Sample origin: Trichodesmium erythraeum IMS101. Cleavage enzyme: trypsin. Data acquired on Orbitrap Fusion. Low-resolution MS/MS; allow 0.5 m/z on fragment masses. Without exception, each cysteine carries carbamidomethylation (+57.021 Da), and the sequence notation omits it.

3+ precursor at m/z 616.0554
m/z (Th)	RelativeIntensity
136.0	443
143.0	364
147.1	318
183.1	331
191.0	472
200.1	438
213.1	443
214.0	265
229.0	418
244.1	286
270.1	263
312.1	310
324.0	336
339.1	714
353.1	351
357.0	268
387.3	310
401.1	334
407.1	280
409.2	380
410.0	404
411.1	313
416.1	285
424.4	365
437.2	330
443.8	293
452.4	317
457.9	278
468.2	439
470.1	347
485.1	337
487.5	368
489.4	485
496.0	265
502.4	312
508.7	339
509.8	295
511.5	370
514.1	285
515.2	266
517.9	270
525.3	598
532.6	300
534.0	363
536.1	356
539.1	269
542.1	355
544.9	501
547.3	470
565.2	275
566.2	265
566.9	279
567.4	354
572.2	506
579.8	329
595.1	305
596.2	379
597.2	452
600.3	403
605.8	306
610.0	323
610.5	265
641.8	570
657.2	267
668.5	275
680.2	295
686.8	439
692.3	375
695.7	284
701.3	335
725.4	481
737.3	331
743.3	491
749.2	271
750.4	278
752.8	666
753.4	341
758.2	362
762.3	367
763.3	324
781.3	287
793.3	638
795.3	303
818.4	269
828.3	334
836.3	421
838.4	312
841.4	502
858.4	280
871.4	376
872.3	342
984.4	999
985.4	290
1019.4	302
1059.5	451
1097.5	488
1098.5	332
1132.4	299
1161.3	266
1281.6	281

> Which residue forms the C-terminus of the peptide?
That is lysine (K).

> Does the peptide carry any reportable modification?
Nope.

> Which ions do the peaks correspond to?
y1 147.1; y8 871.4; y9 984.4; y10 1097.5; y11²⁺ 605.8; y12 1281.6; y12²⁺ 641.8; y14²⁺ 762.3; y15²⁺ 818.4; b4 452.4; b5 565.2; b11²⁺ 567.4; a2 183.1; y9 isotope 985.4; y10 isotope 1098.5

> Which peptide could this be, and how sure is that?
IPIQIAIILGTRPEAIK
Match confidence: 0.99

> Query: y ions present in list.
y1, y8, y9, y10, y11, y12, y14 and y15.

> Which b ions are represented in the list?
b4, b5 and b11.